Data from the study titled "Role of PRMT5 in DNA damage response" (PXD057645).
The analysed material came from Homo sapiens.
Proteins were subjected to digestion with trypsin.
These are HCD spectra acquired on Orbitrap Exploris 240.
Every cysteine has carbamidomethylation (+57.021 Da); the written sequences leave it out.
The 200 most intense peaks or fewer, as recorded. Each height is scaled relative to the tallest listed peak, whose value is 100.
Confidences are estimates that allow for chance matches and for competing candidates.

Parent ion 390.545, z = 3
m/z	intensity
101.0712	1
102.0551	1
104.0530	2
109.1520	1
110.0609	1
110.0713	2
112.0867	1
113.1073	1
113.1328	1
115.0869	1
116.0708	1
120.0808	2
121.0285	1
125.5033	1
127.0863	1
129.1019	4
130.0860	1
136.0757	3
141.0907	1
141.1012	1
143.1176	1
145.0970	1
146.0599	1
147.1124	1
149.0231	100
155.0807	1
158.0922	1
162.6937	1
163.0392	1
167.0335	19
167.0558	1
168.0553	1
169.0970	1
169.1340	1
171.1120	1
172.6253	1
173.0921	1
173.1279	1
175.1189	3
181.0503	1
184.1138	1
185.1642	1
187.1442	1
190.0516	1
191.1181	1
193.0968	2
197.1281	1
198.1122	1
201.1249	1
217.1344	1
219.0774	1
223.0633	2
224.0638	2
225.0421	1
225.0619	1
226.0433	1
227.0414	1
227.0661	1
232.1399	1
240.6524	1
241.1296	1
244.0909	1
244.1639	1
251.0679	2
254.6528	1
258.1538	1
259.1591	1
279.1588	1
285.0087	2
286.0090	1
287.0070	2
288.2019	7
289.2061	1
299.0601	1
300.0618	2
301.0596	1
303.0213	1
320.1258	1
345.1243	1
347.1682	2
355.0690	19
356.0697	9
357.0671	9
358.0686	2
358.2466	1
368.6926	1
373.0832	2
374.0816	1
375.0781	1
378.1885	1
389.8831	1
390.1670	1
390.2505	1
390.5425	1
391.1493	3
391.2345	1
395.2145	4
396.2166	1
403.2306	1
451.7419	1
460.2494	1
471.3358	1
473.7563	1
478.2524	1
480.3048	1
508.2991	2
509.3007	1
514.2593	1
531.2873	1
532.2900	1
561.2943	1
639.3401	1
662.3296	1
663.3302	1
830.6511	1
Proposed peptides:
#1 TRHLMQDLR: 0.90
Chemical formula: C48H84N18O14S | Explained intensity: 14% | Cleavages seen: 7 of 8 | From protein: Ribosome biogenesis protein BRX1 homolog (BRIX1, Q8TDN6) | Location: 74-82 | Taxon: Homo sapiens | Measured neutral mass: 1168.613 Da | Order not shown by the fragments: T1-R2
Matched peaks:
101.0712  imm Q
104.0530  imm M
110.0713  imm H
112.0867  imm R-NH3
158.0922  y1-NH3
175.1189  y1
198.1122  b3^2
241.1296  b2-NH3
254.6528  b4^2
258.1538  b2
259.1591  b2 isotope
288.2019  y2
289.2061  y2 isotope
378.1885  b3-NH3
390.5425  precursor^3
395.2145  b3
396.2166  b3 isotope
403.2306  y3
480.3048  a4
508.2991  b4
509.3007  b4 isotope
514.2593  y4-NH3
531.2873  y4
532.2900  y4 isotope
639.3401  b5
662.3296  y5
663.3302  y5 isotope